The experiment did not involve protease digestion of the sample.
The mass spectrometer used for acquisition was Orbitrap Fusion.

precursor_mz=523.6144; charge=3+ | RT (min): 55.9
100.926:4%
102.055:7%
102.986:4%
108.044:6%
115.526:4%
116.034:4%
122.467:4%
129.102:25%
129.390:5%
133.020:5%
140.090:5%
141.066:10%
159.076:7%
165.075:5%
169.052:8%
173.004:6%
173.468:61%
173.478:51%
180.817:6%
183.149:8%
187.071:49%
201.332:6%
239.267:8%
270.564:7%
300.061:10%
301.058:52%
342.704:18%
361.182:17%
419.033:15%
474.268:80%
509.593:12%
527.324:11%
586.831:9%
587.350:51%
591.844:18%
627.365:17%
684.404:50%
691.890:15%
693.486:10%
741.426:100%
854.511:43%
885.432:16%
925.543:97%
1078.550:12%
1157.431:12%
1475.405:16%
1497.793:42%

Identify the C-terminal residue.
Aspartate, D.

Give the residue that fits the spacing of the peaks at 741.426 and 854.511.
Between the peaks lies a gap of 113.085, matching leucine or isoleucine (L/I), for which the residue mass is 113.084.

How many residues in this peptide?
Peptide length = 15 residues.

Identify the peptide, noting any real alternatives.
- ADEAEKALGPLLARD, 99%

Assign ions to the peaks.
y3 = 361.182, y4 = 474.268, y5 = 587.350, y6 = 684.404, y6(2+) = 342.704, y7 = 741.426, y8 = 854.511, y9 = 925.543, y10(2+) = 527.324, y11(2+) = 591.844, y12(2+) = 627.365, y13(2+) = 691.890, y14 = 1497.793, b2 = 187.071, b9 = 885.432, y1-H2O = 116.034, b11-NH3 = 1078.550, a2 = 159.076, imm E = 102.055